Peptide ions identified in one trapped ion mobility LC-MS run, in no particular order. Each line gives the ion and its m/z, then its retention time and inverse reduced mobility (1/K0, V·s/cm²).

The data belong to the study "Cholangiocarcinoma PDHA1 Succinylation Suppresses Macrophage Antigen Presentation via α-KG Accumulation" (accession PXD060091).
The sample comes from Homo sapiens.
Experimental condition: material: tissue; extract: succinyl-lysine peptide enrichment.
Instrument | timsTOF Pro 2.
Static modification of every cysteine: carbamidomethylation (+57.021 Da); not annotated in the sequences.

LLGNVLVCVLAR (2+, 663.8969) RT 55.8 min; 1/K0 = 0.992
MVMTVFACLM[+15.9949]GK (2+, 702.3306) RT 50.4 min; 1/K0 = 0.986
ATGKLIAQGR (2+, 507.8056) RT 7.7 min; 1/K0 = 0.881
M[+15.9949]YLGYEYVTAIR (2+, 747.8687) RT 43.1 min; 1/K0 = 1.015
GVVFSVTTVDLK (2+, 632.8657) RT 46.1 min; 1/K0 = 0.975
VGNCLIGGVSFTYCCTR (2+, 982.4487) RT 45.1 min; 1/K0 = 1.158
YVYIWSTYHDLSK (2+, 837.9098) RT 41.1 min; 1/K0 = 1.117
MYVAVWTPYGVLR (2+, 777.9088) RT 55.6 min; 1/K0 = 1.056
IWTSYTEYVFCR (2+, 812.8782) RT 49.3 min; 1/K0 = 1.086
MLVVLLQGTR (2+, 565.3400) RT 45.8 min; 1/K0 = 0.899
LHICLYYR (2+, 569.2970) RT 32.3 min; 1/K0 = 0.923
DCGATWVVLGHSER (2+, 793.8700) RT 33.6 min; 1/K0 = 1.111
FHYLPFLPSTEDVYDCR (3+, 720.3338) RT 51.8 min; 1/K0 = 0.927
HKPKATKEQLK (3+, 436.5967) RT 5.0 min; 1/K0 = 0.787
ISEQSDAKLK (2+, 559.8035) RT 7.3 min; 1/K0 = 0.904